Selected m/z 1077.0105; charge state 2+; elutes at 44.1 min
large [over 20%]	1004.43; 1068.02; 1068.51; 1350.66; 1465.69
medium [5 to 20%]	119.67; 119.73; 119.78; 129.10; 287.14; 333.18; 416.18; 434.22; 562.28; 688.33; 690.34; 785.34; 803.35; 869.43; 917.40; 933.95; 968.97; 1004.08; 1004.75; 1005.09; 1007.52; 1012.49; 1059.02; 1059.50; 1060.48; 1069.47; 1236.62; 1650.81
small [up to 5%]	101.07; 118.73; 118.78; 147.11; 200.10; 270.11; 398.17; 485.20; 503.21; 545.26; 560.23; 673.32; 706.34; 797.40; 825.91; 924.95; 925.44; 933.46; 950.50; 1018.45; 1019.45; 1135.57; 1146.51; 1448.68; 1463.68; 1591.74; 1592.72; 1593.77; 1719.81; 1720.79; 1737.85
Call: ESAQSGKDNTQGFLQQTGEK
Certainty: near certain, 99%
PTMs: none
Molecular formula: C88H141N27O36
Error: +1.5 ppm
Share of listed intensity explained: 74%
Cleavages seen: 17 of 19
Peak labels:
m/z 101.07: imm. Q
m/z 129.10: y1-H2O
m/z 147.11: y1
m/z 200.10: internal-AQ
m/z 270.11: b3-H2O
m/z 287.14: internal-SAQ
m/z 333.18: y3
m/z 398.17: b4-H2O
m/z 416.18: b4
m/z 434.22: y4
m/z 485.20: b5-H2O
m/z 503.21: b5
m/z 545.26: y5-NH3
m/z 560.23: b6
m/z 562.28: y5
m/z 673.32: y6-NH3
m/z 688.33: b7
m/z 690.34: y6
m/z 785.34: b8-H2O
m/z 797.40: y14++
m/z 803.35: b8
m/z 825.91: y15++
m/z 869.43: y16++
m/z 917.40: b9
m/z 924.95: y17-NH3++
m/z 933.46: y17++
m/z 933.95: y17++ M+1
m/z 950.50: y8
m/z 968.97: y18++
m/z 1007.52: y9
m/z 1012.49: y19++
m/z 1018.45: b10
m/z 1019.45: b10 M+1
m/z 1068.02: precursor-H2O++
m/z 1068.51: precursor-NH3++
m/z 1135.57: y10
m/z 1146.51: b11
m/z 1236.62: y11
m/z 1350.66: y12
m/z 1448.68: y13-NH3
m/z 1463.68: b14
m/z 1465.69: y13
m/z 1591.74: b15
m/z 1593.77: y14
m/z 1650.81: y15
m/z 1719.81: b16
m/z 1737.85: y16

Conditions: The sample: material: tempeh; extract: SDS lysate, S-Trap tryptic peptides. Proteolysis: trypsin. These are HCD spectra acquired on Orbitrap Exploris 480.